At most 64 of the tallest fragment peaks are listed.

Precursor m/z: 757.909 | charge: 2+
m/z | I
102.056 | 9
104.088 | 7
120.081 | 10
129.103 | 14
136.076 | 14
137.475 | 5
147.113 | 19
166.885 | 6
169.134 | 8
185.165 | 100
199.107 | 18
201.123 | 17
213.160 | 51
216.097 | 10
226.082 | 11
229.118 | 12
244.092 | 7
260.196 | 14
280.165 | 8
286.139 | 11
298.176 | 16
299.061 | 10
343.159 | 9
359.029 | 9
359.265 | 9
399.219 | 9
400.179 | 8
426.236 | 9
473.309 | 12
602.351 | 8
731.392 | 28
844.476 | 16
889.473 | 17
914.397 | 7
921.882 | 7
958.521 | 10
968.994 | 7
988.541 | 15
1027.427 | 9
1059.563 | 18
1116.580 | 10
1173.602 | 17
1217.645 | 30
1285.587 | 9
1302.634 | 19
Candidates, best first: {"IVENTNIEENVLK": 0.99}
Modifications: none
Molecular formula: C65H111N17O24
Bond coverage: 11 of 12
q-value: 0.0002
Stretches of unproven order: I1-V2
Matched peaks: 102.056 is imm. E, 129.103 is y1-H2O, 147.113 is y1, 185.165 is a2, 201.123 is VE-CO internal, 213.160 is b2, 216.097 is NT internal, 226.082 is EN-H2O internal, 229.118 is VE internal, 244.092 is EN internal, 260.196 is y2, 343.159 is VEN internal, 359.265 is y3, 473.309 is y4, 602.351 is y5, 731.392 is y6, 844.476 is y7, 958.521 is y8, 1059.563 is y9, 1173.602 is y10

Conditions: The sample was digested using trypsin. Instrument = Q Exactive HF; fragmentation = HCD.